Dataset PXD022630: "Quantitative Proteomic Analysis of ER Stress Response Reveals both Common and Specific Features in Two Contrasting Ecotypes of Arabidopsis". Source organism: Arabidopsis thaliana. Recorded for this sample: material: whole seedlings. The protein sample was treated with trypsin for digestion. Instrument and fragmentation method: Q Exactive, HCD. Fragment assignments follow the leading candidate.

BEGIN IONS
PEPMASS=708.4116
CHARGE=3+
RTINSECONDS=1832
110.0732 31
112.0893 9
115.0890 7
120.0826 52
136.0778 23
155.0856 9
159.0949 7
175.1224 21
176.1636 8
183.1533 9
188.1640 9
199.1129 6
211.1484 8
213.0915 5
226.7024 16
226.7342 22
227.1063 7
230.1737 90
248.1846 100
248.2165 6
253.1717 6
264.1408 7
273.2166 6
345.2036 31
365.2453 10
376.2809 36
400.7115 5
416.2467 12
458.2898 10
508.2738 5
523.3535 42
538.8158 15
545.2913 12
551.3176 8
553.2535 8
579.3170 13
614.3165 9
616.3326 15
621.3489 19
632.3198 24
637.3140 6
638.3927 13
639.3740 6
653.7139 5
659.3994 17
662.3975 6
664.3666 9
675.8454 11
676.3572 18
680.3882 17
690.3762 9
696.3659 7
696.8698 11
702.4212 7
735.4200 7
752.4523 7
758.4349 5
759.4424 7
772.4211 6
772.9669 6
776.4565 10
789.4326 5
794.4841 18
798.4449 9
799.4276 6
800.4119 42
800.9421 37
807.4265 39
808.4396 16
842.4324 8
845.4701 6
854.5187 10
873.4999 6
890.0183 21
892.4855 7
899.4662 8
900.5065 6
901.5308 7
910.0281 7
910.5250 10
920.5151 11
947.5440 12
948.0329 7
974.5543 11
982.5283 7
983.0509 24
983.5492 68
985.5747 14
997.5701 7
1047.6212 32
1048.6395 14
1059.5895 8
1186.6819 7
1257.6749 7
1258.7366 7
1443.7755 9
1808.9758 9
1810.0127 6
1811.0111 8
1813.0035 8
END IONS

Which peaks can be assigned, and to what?
112.0893 [R-17 immonium]; 120.0826 [F immonium]; 136.0778 [Y immonium]; 230.1737 [whole tag]; 345.2036 [b1]; 416.2467 [b2]; 523.3535 [y2]; 538.8158 [b7^2]; 551.3176 [a3]; 579.3170 [b3]; 621.3489 [y3-17]; 638.3927 [y3]; 702.4212 [prec-18^3]; 772.9669 [y12^2]; 776.4565 [y5-18]; 789.4326 [b5-18]; 794.4841 [y5]; 800.9421 [b13^2]; 807.4265 [b5]; 808.4396 [b5 isotope]; 845.4701 [y13-18^2]; 854.5187 [y13^2]; 890.0183 [y14^2]; 920.5151 [b6]; 1047.6212 [y8]; 1048.6395 [y8 isotope]; 1059.5895 [b7-17]; 1186.6819 [y9-17]

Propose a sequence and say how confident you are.
[+229.1629]-DAYEVIRPGVGVDK[+229.1629]F
Match confidence: secure
Lower-ranked matches: none close

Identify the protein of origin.
(thale cress) hypothetical protein (At5g37070, A0A178UQN1), residues 156 to 170.

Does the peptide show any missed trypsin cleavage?
The count is 1, after K14.